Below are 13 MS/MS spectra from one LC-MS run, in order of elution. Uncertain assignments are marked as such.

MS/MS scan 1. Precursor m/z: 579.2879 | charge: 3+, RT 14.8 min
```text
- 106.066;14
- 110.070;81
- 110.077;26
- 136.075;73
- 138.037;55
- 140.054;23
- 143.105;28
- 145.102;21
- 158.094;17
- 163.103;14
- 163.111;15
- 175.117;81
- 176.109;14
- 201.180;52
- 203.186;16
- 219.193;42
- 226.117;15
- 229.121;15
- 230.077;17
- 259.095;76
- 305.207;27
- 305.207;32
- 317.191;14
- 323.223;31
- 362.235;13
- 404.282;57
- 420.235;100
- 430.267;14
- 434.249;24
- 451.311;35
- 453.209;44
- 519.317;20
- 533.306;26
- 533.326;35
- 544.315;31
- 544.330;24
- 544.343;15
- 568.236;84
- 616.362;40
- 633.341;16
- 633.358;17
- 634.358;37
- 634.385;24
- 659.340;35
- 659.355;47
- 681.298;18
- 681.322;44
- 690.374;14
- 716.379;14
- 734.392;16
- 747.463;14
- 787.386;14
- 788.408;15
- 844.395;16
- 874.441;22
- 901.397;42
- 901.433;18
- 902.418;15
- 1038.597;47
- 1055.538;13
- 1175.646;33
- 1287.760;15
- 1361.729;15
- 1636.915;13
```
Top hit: (+304.21)-VN(+0.98)NTTGYIDYDR (good); alternatively (+304.21)-VNN(+0.98)TTGYIDYDR (speculative)
Molecular formula: C68[13C]7H114N19[15N]O27
Monoisotopic mass: 1734.8367 Da
Mass error: +2.9 ppm
Order not fixed by the main ion series: Y10-D11
Fragment assignments, taking the likeliest candidate: 136.075 (imm Y); 158.094 (y1-NH3); 175.117 (y1); 404.282 (b1); 453.209 (y3); 519.317 (b2); 568.236 (y4); 633.358 (b3); 681.322 (y5); 716.379 (b4-H2O); 734.392 (b4); 844.395 (y6); 874.441 (b6-H2O); 901.397 (y7); 1055.538 (b7)

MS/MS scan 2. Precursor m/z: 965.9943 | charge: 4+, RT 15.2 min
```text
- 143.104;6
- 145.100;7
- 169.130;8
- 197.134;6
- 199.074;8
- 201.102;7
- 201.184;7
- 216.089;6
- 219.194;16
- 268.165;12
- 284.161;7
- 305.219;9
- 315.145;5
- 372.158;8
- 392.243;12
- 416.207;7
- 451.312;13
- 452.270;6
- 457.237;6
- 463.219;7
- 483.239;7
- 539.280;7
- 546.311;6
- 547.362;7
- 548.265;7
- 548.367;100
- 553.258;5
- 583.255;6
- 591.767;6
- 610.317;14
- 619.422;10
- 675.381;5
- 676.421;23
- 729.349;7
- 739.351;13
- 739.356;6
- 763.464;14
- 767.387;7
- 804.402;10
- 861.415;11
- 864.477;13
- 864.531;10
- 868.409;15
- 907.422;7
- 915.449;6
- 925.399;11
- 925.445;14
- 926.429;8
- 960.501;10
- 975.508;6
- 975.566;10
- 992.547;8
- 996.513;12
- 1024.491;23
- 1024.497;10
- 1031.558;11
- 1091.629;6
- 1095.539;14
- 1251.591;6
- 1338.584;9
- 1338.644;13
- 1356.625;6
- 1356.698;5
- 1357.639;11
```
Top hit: (+304.21)-SM(+15.99)AEEGVASSSPVASQSSQGAN(+0.98)GLSEVQTSGAPK(+304.21) (tentative); alternatively (+304.21)-SM(+15.99)AEEGVASSSPVASQSSQGANGLSEVQTSGAPK(+304.21) isolated at M+1 (tentative)
Species: Arachis hypogaea
Fragment assignments, taking the likeliest candidate: 268.165 (int. PVA); 284.161 (int. SPV); 392.243 (b1); 451.312 (y1); 539.280 (b2); 548.367 (y2); 610.317 (b3); 676.421 (y4); 739.356 (b4); 763.464 (y5); 804.402 (b5-CH4SO); 868.409 (b5); 907.422 (b6-H2O); 1024.491 (b7); 1091.629 (y8); 1095.539 (b8); 1251.591 (b10-H2O); 1356.625 (b11)

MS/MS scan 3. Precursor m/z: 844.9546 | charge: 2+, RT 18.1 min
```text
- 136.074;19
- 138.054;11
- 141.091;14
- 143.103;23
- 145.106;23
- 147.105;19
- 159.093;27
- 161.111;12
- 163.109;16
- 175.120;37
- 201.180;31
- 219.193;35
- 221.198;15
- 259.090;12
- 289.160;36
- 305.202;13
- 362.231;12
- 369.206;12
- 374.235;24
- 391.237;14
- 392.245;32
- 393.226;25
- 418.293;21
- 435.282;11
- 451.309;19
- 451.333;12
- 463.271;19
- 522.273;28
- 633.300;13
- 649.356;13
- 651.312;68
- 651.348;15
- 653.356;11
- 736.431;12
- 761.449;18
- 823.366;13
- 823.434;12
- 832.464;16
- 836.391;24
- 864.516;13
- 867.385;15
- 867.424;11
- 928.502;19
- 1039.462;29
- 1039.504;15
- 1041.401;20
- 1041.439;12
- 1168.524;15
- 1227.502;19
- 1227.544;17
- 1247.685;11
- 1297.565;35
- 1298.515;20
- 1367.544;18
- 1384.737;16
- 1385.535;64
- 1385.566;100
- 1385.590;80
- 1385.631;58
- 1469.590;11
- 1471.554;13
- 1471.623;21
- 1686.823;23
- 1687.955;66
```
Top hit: no reliable match

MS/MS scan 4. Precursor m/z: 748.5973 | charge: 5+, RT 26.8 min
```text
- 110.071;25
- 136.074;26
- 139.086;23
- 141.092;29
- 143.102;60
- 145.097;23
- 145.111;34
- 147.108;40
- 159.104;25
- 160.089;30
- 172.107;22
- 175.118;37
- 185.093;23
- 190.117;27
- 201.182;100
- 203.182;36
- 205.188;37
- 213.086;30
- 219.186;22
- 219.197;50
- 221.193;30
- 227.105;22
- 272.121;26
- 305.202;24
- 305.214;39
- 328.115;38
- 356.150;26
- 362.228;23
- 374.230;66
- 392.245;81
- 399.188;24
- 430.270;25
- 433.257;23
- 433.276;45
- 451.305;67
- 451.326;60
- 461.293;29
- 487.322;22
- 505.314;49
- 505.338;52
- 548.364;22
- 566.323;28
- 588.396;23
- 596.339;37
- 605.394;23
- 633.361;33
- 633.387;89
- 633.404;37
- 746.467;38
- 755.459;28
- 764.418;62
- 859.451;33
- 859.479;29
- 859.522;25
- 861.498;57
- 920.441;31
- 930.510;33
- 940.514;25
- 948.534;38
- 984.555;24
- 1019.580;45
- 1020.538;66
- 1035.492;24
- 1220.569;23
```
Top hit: (+304.21)-SLQLDSAEDNN(+0.98)GVVIPDDVK(+304.21)PEEVDK(+304.21) (tentative); alternatively (+304.21)-SLQLDSAEDNNGVVIPDDVK(+304.21)PEEVDK(+304.21) isolated at M+1 (speculative); alternatively (+304.21)-SLQLDSAEDN(+0.98)NGVVIPDDVK(+304.21)PEEVDK(+304.21) (speculative)
Fragment assignments, taking the likeliest candidate: 305.214 (tag ion); 328.115 (int. PDD); 392.245 (b1); 451.326 (y1); 487.322 (b2-H2O); 505.338 (b2); 605.394 (a3); 633.387 (b3); 746.467 (b4); 859.479 (int. PDDVK(+304.21)); 861.498 (b5); 930.510 (b6-H2O); 948.534 (b6); 1019.580 (b7); 1020.538 (y6)

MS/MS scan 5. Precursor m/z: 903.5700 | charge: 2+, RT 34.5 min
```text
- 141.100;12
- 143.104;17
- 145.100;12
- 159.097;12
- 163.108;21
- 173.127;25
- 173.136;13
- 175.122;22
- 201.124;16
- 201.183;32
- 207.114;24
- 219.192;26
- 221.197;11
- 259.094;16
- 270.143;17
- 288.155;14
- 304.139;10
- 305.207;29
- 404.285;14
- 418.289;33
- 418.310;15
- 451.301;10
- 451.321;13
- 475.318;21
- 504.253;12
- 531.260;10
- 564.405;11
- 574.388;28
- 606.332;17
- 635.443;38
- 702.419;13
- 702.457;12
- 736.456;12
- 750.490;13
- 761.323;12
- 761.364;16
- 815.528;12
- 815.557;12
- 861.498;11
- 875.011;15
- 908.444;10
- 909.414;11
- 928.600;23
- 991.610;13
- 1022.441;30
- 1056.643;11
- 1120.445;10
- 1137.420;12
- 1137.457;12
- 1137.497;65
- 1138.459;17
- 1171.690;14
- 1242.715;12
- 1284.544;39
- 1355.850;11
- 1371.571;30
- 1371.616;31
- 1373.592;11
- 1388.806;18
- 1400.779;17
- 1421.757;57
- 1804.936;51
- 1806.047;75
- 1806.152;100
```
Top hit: (+304.21)-IGVQIIQN(+0.98)ALK(+304.21) (firm)
Molecular formula: C68[13C]14H144N20[15N]2O22
Monoisotopic mass: 1805.1236 Da
Mass error: +1.0 ppm
Order not fixed by the main ion series: Q7-N8
Fragment assignments: 418.289 (b1); 451.321 (y1); 475.318 (b2); 564.405 (y2); 574.388 (b3); 635.443 (y3); 702.457 (b4); 815.528 (b5); 861.498 (y5-NH3); 928.600 (b6); 991.610 (y6); 1171.690 (b8); 1242.715 (b9)

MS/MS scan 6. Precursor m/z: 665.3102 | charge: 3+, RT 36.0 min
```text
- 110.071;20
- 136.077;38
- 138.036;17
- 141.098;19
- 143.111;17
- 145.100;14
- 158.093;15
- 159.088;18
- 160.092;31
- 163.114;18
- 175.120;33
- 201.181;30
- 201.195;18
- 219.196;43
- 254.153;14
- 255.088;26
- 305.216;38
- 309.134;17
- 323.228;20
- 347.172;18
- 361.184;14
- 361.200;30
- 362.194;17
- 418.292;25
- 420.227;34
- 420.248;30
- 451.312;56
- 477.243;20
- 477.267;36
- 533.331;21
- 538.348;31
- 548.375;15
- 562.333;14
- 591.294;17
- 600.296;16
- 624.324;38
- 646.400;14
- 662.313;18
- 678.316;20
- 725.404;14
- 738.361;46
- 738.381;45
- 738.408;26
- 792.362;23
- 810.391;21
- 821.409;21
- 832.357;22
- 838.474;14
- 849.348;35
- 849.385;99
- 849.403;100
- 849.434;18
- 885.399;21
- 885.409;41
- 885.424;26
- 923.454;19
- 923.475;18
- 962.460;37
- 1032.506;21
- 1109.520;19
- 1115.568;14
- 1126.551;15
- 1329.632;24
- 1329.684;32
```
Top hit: (+304.21)-N(+0.98)GFNM(+15.99)FLGNSTEWR (firm)
Molecular formula: C81[13C]7H128N23[15N]O27S
Monoisotopic mass: 1992.9307 Da
Mass error: -11.0 ppm
Species: Arachis hypogaea
Order not fixed by the main ion series: N1-G2, T11-E12
Fragment assignments: 158.093 (y1-NH3); 175.120 (y1); 305.216 (tag ion); 361.200 (y2); 477.267 (b2); 591.294 (y4); 624.324 (b3); 678.316 (y5); 738.381 (b4); 792.362 (y6); 821.409 (b5-CH4SO); 832.357 (y7-NH3); 849.385 (y7); 885.409 (b5); 962.460 (y8); 1109.520 (y9)

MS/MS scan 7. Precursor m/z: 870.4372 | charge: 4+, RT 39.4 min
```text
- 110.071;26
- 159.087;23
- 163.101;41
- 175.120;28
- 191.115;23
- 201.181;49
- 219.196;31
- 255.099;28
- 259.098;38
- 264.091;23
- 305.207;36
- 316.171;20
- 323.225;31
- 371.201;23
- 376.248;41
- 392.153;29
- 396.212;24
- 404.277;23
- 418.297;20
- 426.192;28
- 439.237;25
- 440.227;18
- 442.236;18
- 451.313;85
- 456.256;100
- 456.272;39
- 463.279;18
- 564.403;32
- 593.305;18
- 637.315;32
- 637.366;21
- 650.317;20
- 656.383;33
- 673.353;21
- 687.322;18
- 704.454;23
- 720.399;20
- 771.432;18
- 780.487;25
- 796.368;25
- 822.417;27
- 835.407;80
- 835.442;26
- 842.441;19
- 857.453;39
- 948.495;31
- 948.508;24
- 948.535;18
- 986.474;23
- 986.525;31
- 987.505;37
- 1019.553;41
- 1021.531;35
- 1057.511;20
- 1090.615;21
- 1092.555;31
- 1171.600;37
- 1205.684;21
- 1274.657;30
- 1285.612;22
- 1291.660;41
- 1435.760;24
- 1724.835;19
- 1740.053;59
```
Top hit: (+304.21)-ASWADLAANSAAEVAGSGTSAN(+0.98)NAGASNSLPPSR isolated at M+1 (speculative); alternatively (+304.21)-ASWADLAANSAAEVAGSGTSANN(+0.98)AGASNSLPPSR isolated at M+1 (speculative); alternatively (+304.21)-ASWADLAANSAAEVAGSGTSANNAGASNSLPPSR isolated at M+2 (speculative); alternatively (+304.21)-ASWADLAANSAAEVAGSGTSANNAGASN(+0.98)SLPPSR isolated at M+1 (speculative)
Fragment assignments, taking the likeliest candidate: 175.120 (y1); 376.248 (b1); 439.237 (y4-NH3); 456.256 (y4); 463.279 (b2); 656.383 (y6); 720.399 (b4); 857.453 (y8); 948.508 (b6); 1019.553 (b7); 1274.657 (b10-NH3); 1285.612 (y13); 1291.660 (b10)

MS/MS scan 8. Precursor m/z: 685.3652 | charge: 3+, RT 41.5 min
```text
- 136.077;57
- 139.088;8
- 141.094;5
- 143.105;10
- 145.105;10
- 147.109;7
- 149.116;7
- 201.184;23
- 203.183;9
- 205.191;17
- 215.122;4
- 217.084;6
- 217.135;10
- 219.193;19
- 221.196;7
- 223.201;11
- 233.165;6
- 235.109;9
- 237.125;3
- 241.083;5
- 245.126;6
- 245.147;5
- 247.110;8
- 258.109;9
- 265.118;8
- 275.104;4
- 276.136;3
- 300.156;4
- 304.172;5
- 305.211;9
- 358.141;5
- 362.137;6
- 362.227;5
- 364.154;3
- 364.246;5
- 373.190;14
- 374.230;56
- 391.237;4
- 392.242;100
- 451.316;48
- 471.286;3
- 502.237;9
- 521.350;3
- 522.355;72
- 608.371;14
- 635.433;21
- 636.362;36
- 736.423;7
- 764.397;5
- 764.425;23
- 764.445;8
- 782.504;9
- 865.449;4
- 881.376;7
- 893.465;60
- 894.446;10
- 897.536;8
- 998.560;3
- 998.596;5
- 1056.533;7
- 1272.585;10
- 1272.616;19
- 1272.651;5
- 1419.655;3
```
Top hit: (+304.21)-SPFQEYTDFLAK(+304.21) (firm)
Molecular formula: C82[13C]14H144N20[15N]2O27
Monoisotopic mass: 2053.0982 Da
Mass error: -11.9 ppm
Order not fixed by the main ion series: P2-F3
Fragment assignments: 136.077 (imm Y); 237.125 (int. YT-CO); 258.109 (int. QE); 265.118 (int. YT); 276.136 (int. FQ); 305.211 (tag ion); 364.246 (a1); 373.190 (int. PFQ); 392.242 (b1); 451.316 (y1); 471.286 (b2-H2O); 522.355 (y2); 608.371 (a3); 635.433 (y3); 636.362 (b3); 736.423 (a4); 764.425 (b4); 782.504 (y4); 893.465 (b5); 897.536 (y5); 998.596 (y6); 1056.533 (b6); 1272.616 (b8); 1419.655 (b9)

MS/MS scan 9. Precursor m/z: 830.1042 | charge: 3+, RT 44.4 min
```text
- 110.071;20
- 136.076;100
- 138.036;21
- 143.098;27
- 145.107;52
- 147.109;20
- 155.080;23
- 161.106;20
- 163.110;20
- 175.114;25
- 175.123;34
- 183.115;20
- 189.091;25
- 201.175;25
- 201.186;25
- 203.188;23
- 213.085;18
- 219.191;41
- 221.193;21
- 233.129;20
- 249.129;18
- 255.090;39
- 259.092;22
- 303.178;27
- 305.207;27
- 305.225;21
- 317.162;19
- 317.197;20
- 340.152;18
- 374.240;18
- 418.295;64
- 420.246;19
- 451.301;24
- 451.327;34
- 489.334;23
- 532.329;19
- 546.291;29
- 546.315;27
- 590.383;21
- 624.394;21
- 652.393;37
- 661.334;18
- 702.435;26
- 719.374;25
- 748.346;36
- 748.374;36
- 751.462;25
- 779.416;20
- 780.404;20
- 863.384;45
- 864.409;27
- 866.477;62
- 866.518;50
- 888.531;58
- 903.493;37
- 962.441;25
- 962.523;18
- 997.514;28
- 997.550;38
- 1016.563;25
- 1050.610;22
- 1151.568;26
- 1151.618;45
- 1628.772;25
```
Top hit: (+304.21)-IAYVDMPGIYVVN(+0.98)SDGSNLR (firm)
Molecular formula: C103[13C]7H174N27[15N]O35S
Monoisotopic mass: 2487.2622 Da
Mass error: +11.5 ppm
Order not fixed by the main ion series: P7-G8, I9-V11, G16-R20
Fragment assignments: 136.076 (imm Y); 418.295 (b1); 489.334 (b2); 546.291 (y5); 624.394 (a3); 652.393 (b3); 661.334 (y6); 748.346 (y7); 751.462 (b4); 863.384 (y8); 866.477 (b5); 962.441 (y9); 997.550 (b6); 1151.618 (b8)

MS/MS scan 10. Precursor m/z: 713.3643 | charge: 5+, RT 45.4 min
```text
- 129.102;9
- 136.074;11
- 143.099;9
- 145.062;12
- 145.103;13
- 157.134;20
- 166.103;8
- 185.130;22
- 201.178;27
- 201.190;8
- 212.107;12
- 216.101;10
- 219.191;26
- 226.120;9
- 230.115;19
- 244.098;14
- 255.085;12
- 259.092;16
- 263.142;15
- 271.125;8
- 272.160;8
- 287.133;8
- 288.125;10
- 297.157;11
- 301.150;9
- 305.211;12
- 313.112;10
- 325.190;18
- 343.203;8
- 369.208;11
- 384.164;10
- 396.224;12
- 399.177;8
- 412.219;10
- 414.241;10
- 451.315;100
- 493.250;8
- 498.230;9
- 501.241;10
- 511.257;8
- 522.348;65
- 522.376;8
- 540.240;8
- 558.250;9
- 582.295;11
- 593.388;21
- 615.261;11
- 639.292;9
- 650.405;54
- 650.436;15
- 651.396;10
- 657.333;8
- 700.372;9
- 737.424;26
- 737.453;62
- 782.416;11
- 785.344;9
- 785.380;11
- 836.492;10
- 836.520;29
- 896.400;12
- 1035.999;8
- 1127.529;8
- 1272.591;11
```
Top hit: LASAAANTVTDAAEAVGHAGYEVGADASGVVSGAAK(+304.21) (good)
Molecular formula: C144[13C]7H244N43[15N]O55
Monoisotopic mass: 3561.7854 Da
Mass error: -0.1 ppm
Species: Arachis hypogaea
Order not fixed by the main ion series: L1-A2, A6-T8, V9-E22, V23-V30
Fragment assignments: 136.074 (imm Y); 145.062 (int. SG); 157.134 (a2); 185.130 (b2); 216.101 (int. NT); 230.115 (int. ASA); 272.160 (b3); 301.150 (int. ASAA); 325.190 (b4-H2O); 343.203 (b4); 396.224 (b5-H2O); 414.241 (b5); 451.315 (y1); 522.348 (y2); 582.295 (b7-NH3); 593.388 (y3); 650.405 (y4); 700.372 (b8); 737.453 (y5); 782.416 (b9-NH3); 836.520 (y6); 1035.999 (b22 2+)

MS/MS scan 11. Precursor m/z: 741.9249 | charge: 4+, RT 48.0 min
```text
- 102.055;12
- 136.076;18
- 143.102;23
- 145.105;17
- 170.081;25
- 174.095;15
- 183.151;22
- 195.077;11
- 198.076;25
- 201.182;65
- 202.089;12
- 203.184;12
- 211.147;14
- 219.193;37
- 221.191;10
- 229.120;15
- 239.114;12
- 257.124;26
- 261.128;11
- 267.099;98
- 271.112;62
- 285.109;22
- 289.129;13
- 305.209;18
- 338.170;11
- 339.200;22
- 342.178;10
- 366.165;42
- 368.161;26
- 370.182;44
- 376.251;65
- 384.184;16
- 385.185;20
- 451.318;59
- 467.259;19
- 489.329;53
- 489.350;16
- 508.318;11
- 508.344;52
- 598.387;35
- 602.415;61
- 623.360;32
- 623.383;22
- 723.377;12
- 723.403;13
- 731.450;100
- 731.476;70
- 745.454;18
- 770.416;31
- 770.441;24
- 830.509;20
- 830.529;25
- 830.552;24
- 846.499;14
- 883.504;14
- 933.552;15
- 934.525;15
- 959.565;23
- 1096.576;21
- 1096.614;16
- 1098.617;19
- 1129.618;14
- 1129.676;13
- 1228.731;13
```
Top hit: (+304.21)-ALLEVETSVPIQQQQLLFN(+0.98)GK(+304.21) (firm)
Molecular formula: C120[13C]14H222N32[15N]2O40
Monoisotopic mass: 2963.6793 Da
Mass error: -3.0 ppm
Order not fixed by the main ion series: T7-L16
Fragment assignments: 102.055 (imm E); 305.209 (tag ion); 339.200 (int. PIQ); 376.251 (b1); 451.318 (y1); 467.259 (int. PIQQ); 489.329 (b2); 508.344 (y2); 602.415 (b3); 623.360 (y3); 723.377 (int. PIQQQQ); 731.450 (b4); 770.441 (y4); 830.529 (b5); 883.504 (y5); 959.565 (b6); 1228.731 (b9-H2O)

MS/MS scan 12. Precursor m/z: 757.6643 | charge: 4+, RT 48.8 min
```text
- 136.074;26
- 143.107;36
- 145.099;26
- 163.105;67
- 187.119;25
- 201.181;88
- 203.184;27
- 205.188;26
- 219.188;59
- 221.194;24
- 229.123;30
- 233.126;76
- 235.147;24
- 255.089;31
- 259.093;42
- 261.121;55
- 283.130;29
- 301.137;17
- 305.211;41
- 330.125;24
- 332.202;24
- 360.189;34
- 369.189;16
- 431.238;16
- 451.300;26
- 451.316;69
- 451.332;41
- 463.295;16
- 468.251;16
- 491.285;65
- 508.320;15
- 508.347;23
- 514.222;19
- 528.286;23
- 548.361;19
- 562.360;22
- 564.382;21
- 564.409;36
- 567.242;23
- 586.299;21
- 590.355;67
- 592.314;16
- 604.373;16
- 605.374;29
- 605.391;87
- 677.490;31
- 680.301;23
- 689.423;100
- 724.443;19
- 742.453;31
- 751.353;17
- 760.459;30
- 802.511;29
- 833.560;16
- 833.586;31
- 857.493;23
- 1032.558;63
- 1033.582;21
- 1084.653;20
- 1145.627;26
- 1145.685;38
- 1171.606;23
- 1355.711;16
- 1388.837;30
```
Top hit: (+304.21)-WVVIDDLPAPYVAIGGAEN(+0.98)HPGK(+304.21) (good)
Molecular formula: C126[13C]14H215N33[15N]2O39
Monoisotopic mass: 3026.6327 Da
Mass error: -1.5 ppm
Species: Arachis hypogaea
Order not fixed by the main ion series: L7-V12, A13-I14, G15-E18
Fragment assignments: 136.074 (imm Y); 305.211 (tag ion); 360.189 (int. PYV); 451.316 (y1); 463.295 (a1); 491.285 (b1); 508.347 (y2); 562.360 (a2); 586.299 (y9 2+); 590.355 (b2); 605.391 (y3); 689.423 (b3); 742.453 (y4); 802.511 (b4); 857.493 (y5); 1032.558 (b6); 1171.606 (y9); 1355.711 (y11)

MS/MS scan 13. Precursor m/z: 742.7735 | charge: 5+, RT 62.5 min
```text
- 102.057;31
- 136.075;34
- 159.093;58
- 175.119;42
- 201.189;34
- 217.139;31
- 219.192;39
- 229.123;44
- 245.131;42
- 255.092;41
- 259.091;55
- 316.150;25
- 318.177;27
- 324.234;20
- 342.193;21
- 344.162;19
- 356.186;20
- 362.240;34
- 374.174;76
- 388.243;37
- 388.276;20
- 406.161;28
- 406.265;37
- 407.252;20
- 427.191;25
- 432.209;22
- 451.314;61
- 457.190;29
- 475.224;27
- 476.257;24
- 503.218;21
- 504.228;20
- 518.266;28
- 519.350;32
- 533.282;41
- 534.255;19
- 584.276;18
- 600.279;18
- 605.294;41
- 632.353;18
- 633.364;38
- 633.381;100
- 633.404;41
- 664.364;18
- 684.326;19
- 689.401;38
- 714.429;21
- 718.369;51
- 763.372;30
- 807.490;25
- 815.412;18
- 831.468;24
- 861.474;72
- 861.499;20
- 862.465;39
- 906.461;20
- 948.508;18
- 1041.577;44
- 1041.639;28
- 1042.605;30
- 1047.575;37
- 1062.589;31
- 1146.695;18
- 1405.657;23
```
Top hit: (+304.21)-TINPMWNEDLMFVAAEPFEEPLILSVEDR (good); alternatively (+304.21)-TINPMWNEDLMFVAAEPFEEPLVLTVEDR (speculative)
Molecular formula: C161[13C]7H257N38[15N]O51S2
Monoisotopic mass: 3708.8362 Da
Mass error: -1.4 ppm
Order not fixed by the main ion series: P4-M5, N7-D9, L10-E20, P21-L22, V26-D28
Fragment assignments, taking the likeliest candidate: 102.057 (imm E); 159.093 (imm W); 175.119 (y1); 316.150 (int. SVE); 374.174 (int. EPF); 406.161 (int. FEE); 406.265 (b1); 503.218 (int. EPFE); 518.266 (y4); 519.350 (b2); 605.294 (y5); 633.381 (b3); 718.369 (y6); 831.468 (y7); 861.474 (b5); 948.508 (y17-H2O 2+); 1041.577 (y9); 1047.575 (b6); 1405.657 (b9)

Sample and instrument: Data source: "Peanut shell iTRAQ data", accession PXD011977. The specimen is from Arachis hypogaea. Experimental condition: run type: fraction series; material: shell; extract: high-pH reversed-phase peptide fraction; itraq channels: mixed treatment conditions. Proteolytic enzyme: trypsin. Note that the instrument was TripleTOF 5600.